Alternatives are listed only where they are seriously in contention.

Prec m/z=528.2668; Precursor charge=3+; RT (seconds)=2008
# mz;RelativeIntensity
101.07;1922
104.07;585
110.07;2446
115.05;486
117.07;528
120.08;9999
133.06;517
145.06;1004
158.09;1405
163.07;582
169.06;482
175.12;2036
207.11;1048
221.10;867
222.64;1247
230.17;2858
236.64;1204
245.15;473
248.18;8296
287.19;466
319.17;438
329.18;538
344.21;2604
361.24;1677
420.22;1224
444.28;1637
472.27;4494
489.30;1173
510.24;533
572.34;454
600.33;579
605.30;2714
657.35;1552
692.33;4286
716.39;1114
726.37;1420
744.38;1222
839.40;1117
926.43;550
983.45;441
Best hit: [TMT6plex]-GGQQGSFSGQTSGR (99%)
Mods: a TMT 6/10/11-plex tag on the N-terminus
Theoretical neutral mass: 1581.7698 Da
Precursor mass error: +5.5 ppm
Protein match: Hornerin (Hrnr, Q8VHD8)
Protein's organism: Mus musculus
Neutral mass: 1581.779 Da
Order not shown by the fragments: G9-Q10, S12-G13
Peak identities: immonium Q (101.07), int. GS-CO (117.07), immonium F (120.08), int. GS (145.06), y1-NH3 (158.09), y1 (175.12), cleaved tag (230.17), b1 (287.19), y3 (319.17), b2 (344.21), y4 (420.22), a3 (444.28), b3 (472.27), a4 (572.34), b4 (600.33), y6 (605.30), b5 (657.35), y7 (692.33), a6 (716.39), b6-H2O (726.37), b6 (744.38), y8 (839.40), y9 (926.43), y10 (983.45)

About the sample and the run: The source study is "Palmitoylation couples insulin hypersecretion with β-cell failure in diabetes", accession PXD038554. Sample from Mus musculus. Conditions of this sample: material: pancreatic islets; extract: acyl-RAC palmitoylated protein enrichment. The digesting enzyme was trypsin. Recorded on Q Exactive HF.